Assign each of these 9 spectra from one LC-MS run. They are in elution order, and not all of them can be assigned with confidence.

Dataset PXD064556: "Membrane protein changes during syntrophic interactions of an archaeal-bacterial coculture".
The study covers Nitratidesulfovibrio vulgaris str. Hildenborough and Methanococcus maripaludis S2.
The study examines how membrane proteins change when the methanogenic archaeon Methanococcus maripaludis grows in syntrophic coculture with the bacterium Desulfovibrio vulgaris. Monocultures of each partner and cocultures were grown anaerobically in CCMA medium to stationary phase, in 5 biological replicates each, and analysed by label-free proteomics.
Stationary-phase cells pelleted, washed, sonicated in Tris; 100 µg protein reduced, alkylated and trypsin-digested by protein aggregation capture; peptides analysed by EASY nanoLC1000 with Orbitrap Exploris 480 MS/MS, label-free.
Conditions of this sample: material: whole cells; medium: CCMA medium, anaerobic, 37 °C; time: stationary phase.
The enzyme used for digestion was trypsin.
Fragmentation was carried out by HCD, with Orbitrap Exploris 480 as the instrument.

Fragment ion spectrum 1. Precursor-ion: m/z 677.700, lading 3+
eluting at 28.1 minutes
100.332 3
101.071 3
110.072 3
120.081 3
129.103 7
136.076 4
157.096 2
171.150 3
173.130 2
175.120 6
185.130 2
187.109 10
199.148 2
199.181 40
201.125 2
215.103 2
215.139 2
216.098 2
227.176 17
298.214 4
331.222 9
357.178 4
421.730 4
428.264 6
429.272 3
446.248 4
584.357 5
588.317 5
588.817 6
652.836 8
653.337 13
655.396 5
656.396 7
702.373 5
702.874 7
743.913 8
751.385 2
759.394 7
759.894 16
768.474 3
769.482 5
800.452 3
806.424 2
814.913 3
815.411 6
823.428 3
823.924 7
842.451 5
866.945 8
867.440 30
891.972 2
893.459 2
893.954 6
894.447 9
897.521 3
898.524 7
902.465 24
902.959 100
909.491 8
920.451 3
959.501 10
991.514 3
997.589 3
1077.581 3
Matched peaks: 101.071 -> Imm-Q, 136.076 -> Imm-Y, 175.120 -> y1, 199.181 -> a2, 227.176 -> b2, 298.214 -> b3, 331.222 -> y2, 421.730 -> y7^2, 446.248 -> y3, 588.317 -> y10^2, 588.817 -> y10^2 13C, 652.836 -> y11^2, 653.337 -> y11^2 13C, 702.373 -> y12^2, 702.874 -> y12^2 13C, 759.394 -> y13^2, 759.894 -> y13^2 13C, 814.913 -> y14-NH3^2, 815.411 -> y14-NH3^2 13C, 823.428 -> y14^2, 823.924 -> y14^2 13C, 842.451 -> y7, 866.945 -> y15^2, 867.440 -> y15^2 13C, 893.459 -> y16-H2O^2, 893.954 -> y16-NH3^2, 902.465 -> y16^2, 902.959 -> y16^2 13C
Call: IIASQNVEAYVPLADDRR at M+1 - 0.80 / IIASQN[+0.9840]VEAYVPLADDRR - 0.15 / IIASQ[+0.9840]NVEAYVPLADDRR - 0.05
Either deamidation, or the instrument picked a heavier isotope.

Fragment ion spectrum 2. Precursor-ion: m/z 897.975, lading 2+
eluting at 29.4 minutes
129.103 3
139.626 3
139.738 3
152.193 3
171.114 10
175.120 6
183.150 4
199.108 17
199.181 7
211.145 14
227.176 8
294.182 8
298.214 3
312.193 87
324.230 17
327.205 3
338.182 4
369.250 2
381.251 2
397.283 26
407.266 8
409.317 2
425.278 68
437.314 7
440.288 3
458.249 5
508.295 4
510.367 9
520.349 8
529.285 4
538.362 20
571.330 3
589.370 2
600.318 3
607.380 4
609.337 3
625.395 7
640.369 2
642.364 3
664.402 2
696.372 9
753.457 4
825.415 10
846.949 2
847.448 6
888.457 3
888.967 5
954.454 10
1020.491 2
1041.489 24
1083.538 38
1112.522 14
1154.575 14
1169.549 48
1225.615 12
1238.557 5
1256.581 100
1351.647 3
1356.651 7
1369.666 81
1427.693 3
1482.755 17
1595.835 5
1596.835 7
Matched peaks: 171.114 -> a2, 175.120 -> y1, 183.150 -> internal-PL-CO, 199.108 -> b2, 199.181 -> internal-LI-CO, 211.145 -> internal-PL, 227.176 -> internal-LI, 294.182 -> b3-H2O, 312.193 -> b3, 324.230 -> internal-PLI, 338.182 -> y2, 397.283 -> a4, 407.266 -> b4-H2O, 425.278 -> b4, 437.314 -> internal-PLII, 508.295 -> y4, 510.367 -> a5, 520.349 -> b5-H2O, 538.362 -> b5, 607.380 -> b6-H2O, 609.337 -> y5, 625.395 -> b6, 664.402 -> b7-H2O, 696.372 -> y6, 753.457 -> b8, 825.415 -> y7, 846.949 -> y16^2, 847.448 -> y16^2 13C, 954.454 -> y8, 1041.489 -> y9, 1112.522 -> y10, 1169.549 -> y11, 1256.581 -> y12, 1351.647 -> y13-H2O, 1369.666 -> y13, 1482.755 -> y14, 1595.835 -> y15, 1596.835 -> y15 13C
Call: TPLIISGASEESTGLYR at M+1 - 0.99
Intensity explained: 83%
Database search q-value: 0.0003

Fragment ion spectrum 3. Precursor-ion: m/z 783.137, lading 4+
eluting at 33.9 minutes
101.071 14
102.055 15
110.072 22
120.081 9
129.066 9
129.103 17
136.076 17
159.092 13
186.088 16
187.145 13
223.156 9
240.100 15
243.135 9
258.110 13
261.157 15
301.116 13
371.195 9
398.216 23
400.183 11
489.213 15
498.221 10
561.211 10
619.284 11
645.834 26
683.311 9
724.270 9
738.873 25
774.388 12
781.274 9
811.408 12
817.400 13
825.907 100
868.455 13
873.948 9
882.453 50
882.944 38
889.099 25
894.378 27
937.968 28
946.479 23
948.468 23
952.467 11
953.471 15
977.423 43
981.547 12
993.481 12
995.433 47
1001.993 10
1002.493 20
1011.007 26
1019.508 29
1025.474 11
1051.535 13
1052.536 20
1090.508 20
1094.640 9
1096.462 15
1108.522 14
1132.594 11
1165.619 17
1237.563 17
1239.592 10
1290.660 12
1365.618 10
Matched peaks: 101.071 -> Imm-Q, 102.055 -> Imm-E, 110.072 -> Imm-H, 129.103 -> y1-H2O, 136.076 -> Imm-Y, 159.092 -> Imm-W, 186.088 -> internal-NA, 240.100 -> internal-EQ-H2O, 243.135 -> internal-IE, 258.110 -> internal-EQ, 261.157 -> y2, 371.195 -> internal-IEQ, 398.216 -> y3, 489.213 -> b8-H2O^2, 498.221 -> b8^2, 561.211 -> b4, 619.284 -> b10^2, 645.834 -> y12^2, 683.311 -> b11^2, 738.873 -> y13^2, 811.408 -> y7, 817.400 -> y15-NH3^2, 825.907 -> y15^2, 882.453 -> y16^2, 894.378 -> b7, 937.968 -> y17-NH3^2, 946.479 -> y17^2, 948.468 -> y8, 977.423 -> b8-H2O, 995.433 -> b8, 1001.993 -> y18-H2O^2, 1002.493 -> y18-H2O^2 13C, 1011.007 -> y18^2, 1019.508 -> y9, 1090.508 -> b9-H2O, 1108.522 -> b9, 1132.594 -> y10, 1237.563 -> b10, 1290.660 -> y12, 1365.618 -> b11
Call: YMHEYGLTIEQLSSWSAIAHENAVHNK at M+1 - 0.99
Intensity explained: 72%
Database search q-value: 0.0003

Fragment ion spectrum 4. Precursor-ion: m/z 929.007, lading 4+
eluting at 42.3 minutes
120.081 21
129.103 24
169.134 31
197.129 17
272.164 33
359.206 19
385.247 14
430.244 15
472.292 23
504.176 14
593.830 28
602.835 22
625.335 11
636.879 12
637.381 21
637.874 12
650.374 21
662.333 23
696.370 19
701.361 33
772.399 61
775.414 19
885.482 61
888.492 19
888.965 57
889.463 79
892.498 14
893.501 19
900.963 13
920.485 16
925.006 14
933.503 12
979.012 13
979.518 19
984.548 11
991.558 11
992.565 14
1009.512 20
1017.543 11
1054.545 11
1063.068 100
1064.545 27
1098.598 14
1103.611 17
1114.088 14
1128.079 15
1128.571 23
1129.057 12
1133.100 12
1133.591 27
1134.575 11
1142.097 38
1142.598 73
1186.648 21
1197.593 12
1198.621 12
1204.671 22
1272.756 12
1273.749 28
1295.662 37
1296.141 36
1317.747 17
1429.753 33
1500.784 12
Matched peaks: 120.081 -> Imm-F, 272.164 -> b3, 359.206 -> y3, 385.247 -> b4, 472.292 -> y4, 593.830 -> b12-H2O^2, 602.835 -> b12^2, 650.374 -> b13-H2O^2, 701.361 -> y6, 772.399 -> y7, 885.482 -> y8, 900.963 -> y17^2, 933.503 -> b9, 979.012 -> y19^2, 979.518 -> y19^2 13C, 984.548 -> y9, 1054.545 -> y21-NH3^2, 1063.068 -> y21^2, 1098.598 -> y10, 1103.611 -> b11, 1133.100 -> y23-H2O^2, 1133.591 -> y23-NH3^2, 1142.097 -> y23^2, 1142.598 -> y23^2 13C, 1186.648 -> b12-H2O, 1198.621 -> y24^2, 1204.671 -> b12, 1317.747 -> b13, 1429.753 -> y13, 1500.784 -> y14
Call: TGIITFKGN[+0.9840]GLTLLGTPAGVGDKAPSFNVLANDLSPR - 0.90
Intensity explained: 53%
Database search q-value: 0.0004

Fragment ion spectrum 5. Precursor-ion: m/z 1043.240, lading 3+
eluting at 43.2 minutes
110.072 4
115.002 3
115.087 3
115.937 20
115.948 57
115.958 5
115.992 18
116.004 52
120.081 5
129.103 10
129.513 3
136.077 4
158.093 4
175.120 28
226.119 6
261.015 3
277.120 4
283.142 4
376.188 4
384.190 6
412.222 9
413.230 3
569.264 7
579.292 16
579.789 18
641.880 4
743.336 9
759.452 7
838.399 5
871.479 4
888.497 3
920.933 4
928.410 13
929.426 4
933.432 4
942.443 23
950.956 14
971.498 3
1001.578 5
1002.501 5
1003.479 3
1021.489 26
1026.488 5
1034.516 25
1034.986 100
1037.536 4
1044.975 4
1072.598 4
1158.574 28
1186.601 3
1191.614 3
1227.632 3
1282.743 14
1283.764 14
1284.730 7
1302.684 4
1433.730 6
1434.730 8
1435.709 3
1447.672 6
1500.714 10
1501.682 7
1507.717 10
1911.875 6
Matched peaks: 120.081 -> Imm-F, 158.093 -> y1-NH3, 175.120 -> y1, 277.120 -> b2, 376.188 -> b3, 641.880 -> y12^2, 759.452 -> y7, 871.479 -> y8-NH3, 888.497 -> y8, 971.498 -> b17^2, 1001.578 -> y9, 1282.743 -> y12, 1302.684 -> b11, 1433.730 -> b12, 1434.730 -> b12 13C
Call: FEVLANPDRLFMPEGKPLALEPVAFAVR at M+1 - 0.90
Intensity explained: 14%
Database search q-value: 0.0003

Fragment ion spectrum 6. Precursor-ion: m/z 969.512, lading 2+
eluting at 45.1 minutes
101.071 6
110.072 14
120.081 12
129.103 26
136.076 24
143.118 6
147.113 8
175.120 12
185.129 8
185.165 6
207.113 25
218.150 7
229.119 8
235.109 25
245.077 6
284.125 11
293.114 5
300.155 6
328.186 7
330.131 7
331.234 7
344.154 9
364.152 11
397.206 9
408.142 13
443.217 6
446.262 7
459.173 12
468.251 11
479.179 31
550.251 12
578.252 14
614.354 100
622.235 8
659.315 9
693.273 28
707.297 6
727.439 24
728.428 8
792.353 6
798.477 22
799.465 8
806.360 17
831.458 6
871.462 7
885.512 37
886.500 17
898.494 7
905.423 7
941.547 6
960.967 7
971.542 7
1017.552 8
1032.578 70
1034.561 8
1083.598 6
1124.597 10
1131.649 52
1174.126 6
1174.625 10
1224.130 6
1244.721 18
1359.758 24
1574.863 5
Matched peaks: 120.081 -> Imm-F, 129.103 -> y1-H2O, 136.076 -> Imm-Y, 147.113 -> y1, 185.129 -> internal-AL, 207.113 -> a2, 218.150 -> y2, 229.119 -> internal-DI, 235.109 -> b2, 245.077 -> internal-ED, 284.125 -> internal-PAD, 293.114 -> internal-YE, 300.155 -> internal-ADL, 328.186 -> internal-VDI, 330.131 -> internal-DVD, 331.234 -> y3, 364.152 -> b3, 408.142 -> internal-YED, 443.217 -> internal-DVDI, 446.262 -> y4, 459.173 -> internal-EDVD, 468.251 -> internal-PADLA, 479.179 -> b4, 550.251 -> a5, 578.252 -> b5, 614.354 -> y6, 693.273 -> b6, 727.439 -> y7, 798.477 -> y8, 806.360 -> b7, 885.512 -> y9, 905.423 -> b8, 1032.578 -> y10, 1131.649 -> y11, 1244.721 -> y12, 1359.758 -> y13
Call: AYEDVDIVFSALPADLAK at M+1 - 0.95
Intensity explained: 76%
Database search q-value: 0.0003

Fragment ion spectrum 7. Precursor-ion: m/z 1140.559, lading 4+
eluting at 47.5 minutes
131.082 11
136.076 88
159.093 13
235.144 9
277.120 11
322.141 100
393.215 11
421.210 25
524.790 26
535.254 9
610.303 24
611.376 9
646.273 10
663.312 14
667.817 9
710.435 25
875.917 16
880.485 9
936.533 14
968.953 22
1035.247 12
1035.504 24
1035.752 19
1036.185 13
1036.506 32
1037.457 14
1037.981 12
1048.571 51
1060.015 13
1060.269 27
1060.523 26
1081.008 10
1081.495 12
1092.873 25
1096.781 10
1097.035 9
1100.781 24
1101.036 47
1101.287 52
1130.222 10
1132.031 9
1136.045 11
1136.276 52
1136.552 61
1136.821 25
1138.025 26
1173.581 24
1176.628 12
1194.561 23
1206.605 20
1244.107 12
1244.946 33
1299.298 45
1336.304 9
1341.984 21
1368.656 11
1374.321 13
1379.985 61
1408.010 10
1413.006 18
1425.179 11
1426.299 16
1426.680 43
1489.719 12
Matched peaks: 131.082 -> a2, 136.076 -> Imm-Y, 159.093 -> Imm-W, 322.141 -> b3, 393.215 -> a4, 421.210 -> b4, 535.254 -> b5, 610.303 -> y10^2, 663.312 -> b6, 667.817 -> y11^2, 875.917 -> y15^2, 968.953 -> y16^2, 1036.506 -> b19^2, 1060.015 -> y37^4, 1060.269 -> y37^4 13C, 1060.523 -> y37^4 13C2, 1081.008 -> y18^2, 1092.873 -> y29^3, 1100.781 -> y38^4, 1101.036 -> y38^4 13C, 1101.287 -> y38^4 13C2, 1136.045 -> parent-NH3^4, 1138.025 -> y19^2, 1173.581 -> y31^3, 1194.561 -> y20^2, 1206.605 -> y32^3, 1244.107 -> y21^2, 1244.946 -> y33^3, 1299.298 -> y34^3, 1341.984 -> y35^3, 1379.985 -> y36^3, 1425.179 -> y25^2
Call: SAYVNQYDVLEGIKEGGTFVLNSHWTSVEDMERELPASMR at M+1 - 0.90
Intensity explained: 60%
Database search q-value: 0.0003

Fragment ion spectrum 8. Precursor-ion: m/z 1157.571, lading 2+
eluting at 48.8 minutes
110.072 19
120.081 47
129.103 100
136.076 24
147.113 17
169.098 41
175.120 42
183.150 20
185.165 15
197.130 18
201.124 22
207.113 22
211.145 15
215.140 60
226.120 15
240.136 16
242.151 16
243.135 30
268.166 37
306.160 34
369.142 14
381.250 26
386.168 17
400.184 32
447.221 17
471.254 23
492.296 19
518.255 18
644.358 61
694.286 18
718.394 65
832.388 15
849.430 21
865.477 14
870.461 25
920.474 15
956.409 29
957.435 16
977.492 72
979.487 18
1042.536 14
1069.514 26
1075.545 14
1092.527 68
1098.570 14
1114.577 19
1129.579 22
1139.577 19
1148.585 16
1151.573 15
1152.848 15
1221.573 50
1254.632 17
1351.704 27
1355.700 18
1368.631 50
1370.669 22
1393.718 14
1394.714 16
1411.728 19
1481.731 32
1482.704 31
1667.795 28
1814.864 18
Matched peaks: 120.081 -> Imm-F, 175.120 -> y1, 386.168 -> internal-GNDV, 400.184 -> b4, 492.296 -> y4, 718.394 -> y6, 832.388 -> b8, 849.430 -> y7, 920.474 -> y8, 977.492 -> y9, 1092.527 -> b10, 1221.573 -> b11, 1368.631 -> y12, 1481.731 -> y13, 1667.795 -> y15, 1814.864 -> y16
Call: IGNDVFGELFEN[+0.9840]GAMPEAFVR at M+1 - 0.90
Intensity explained: 34%

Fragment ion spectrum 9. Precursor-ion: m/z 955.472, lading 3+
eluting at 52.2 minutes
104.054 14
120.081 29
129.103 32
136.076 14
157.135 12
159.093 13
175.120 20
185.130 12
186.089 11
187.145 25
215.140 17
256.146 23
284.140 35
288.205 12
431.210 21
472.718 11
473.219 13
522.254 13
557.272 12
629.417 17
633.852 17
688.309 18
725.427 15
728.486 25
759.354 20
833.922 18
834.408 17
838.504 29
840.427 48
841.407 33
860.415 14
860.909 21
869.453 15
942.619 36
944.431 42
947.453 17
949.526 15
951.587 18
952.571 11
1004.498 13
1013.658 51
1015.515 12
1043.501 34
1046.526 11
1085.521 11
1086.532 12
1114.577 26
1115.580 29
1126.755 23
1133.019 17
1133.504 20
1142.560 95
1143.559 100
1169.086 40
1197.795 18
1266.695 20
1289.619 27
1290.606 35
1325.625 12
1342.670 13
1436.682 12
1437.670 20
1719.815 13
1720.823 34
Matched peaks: 104.054 -> Imm-M, 120.081 -> Imm-F, 136.076 -> Imm-Y, 159.093 -> Imm-W, 175.120 -> y1, 288.205 -> y2, 431.210 -> internal-PWF, 472.718 -> b9^2, 473.219 -> b9^2 13C, 522.254 -> b10^2, 557.272 -> b5, 688.309 -> b6, 759.354 -> b7, 840.427 -> y6, 860.415 -> b15^2, 860.909 -> b15^2 13C, 944.431 -> b9, 1043.501 -> b10, 1085.521 -> y8, 1086.532 -> y8 13C, 1114.577 -> a11, 1115.580 -> a11 13C, 1142.560 -> b11, 1143.559 -> b11 13C, 1289.619 -> y10, 1436.682 -> y11, 1719.815 -> b15, 1720.823 -> b15 13C
Call: RGLDDMAGQVVPWFFGNMPEYYLR at M+3 - 0.99
Intensity explained: 49%